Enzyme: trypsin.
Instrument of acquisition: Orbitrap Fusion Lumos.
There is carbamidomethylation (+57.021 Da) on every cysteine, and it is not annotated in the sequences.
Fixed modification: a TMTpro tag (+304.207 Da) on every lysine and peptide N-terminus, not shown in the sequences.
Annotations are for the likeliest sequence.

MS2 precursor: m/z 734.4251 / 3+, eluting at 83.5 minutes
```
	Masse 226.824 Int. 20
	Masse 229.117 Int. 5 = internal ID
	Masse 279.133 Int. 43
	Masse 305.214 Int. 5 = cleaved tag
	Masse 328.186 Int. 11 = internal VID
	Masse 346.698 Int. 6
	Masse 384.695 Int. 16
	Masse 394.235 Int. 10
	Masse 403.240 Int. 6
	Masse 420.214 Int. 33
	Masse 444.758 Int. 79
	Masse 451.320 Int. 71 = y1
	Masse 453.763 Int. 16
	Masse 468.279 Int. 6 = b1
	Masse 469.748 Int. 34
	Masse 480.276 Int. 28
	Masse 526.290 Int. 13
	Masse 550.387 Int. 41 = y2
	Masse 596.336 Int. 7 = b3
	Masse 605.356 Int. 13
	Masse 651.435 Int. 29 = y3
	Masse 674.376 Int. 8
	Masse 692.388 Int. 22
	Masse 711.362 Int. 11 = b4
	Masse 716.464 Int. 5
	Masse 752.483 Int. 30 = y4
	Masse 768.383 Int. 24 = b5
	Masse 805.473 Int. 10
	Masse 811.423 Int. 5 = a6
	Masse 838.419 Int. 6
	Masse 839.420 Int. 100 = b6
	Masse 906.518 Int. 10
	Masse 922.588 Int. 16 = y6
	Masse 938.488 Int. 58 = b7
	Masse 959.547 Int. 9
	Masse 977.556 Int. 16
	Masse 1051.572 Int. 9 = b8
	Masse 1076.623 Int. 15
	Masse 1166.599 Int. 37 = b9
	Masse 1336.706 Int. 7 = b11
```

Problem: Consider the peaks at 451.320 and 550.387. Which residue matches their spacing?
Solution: Peak-to-peak difference 99.067; matches valine (V), residue mass 99.068.

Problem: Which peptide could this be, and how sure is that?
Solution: YGADGAVIDIGLTTVK (very high)

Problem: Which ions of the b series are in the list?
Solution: b1, b3, b4, b5, b6, b7, b8, b9 and b11.

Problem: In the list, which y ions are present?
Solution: y1, y2, y3, y4 and y6.

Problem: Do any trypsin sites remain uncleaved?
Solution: It has none.